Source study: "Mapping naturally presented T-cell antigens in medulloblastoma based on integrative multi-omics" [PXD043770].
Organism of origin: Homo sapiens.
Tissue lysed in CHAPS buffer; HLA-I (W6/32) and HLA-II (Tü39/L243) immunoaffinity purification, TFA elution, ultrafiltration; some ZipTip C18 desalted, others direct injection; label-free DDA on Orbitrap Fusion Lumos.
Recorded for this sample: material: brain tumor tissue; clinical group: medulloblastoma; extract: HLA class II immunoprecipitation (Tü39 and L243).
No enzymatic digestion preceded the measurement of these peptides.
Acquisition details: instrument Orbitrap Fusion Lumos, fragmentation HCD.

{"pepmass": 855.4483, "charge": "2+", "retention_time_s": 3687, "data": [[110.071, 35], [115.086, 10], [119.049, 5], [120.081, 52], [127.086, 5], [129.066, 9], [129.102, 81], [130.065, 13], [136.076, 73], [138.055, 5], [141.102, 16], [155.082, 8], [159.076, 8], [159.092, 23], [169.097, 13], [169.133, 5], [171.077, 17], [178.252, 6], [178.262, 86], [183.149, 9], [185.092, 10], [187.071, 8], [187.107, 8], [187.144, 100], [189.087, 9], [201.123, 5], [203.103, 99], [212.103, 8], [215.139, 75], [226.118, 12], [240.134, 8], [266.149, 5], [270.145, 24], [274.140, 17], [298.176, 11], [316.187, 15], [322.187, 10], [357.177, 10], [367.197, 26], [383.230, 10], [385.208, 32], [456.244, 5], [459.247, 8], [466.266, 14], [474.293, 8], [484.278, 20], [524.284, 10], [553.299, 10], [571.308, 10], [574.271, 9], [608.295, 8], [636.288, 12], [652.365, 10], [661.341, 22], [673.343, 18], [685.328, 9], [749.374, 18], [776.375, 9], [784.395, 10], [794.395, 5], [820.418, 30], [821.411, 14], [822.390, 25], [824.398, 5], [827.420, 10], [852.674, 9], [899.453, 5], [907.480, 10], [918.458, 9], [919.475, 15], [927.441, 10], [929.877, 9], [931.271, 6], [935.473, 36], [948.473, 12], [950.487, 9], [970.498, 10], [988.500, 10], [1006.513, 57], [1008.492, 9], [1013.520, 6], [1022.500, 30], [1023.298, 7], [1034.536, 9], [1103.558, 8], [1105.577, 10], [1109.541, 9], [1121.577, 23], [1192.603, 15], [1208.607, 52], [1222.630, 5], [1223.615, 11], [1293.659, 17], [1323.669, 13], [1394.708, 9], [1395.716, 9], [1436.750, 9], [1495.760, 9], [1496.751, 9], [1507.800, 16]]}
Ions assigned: 203.103 is y_2, 274.140 is y_3, 524.284 is y_5, 661.341 is y_6, 776.375 is y_7, 1022.500 is y_9, 1121.577 is y_10, 1208.607 is y_11, 1394.708 is y_13, 1495.760 is y_14, 215.139 is b_2, 316.187 is b_3, 1323.669 is b_12, 1436.750 is b_13, 1507.800 is b_14, 185.092 is y_2-H2O, 1103.558 is y_10-H2O, 298.176 is b_3-H2O, 385.208 is b_4-H2O, 484.278 is b_5-H2O, 571.308 is b_6-H2O, 187.144 is a_2, 322.187 is int. HLA, 459.247 is int. HHLA, 110.071 is immonium H, 120.081 is immonium F, 1395.716 is y_13+i, 1496.751 is y_14+i
First choice: TLTSVSVFVDHHLAPS [99%]
PTMs: none | Chemical formula: C77H120N20O24 | Theoretical neutral mass: 1708.8784 Da | Error: +2.1 ppm | Matched intensity: 41% | Bond coverage: 11 of 15 | Order taken from the database: T1-L2, S4-V5, F8-V9, P15-S16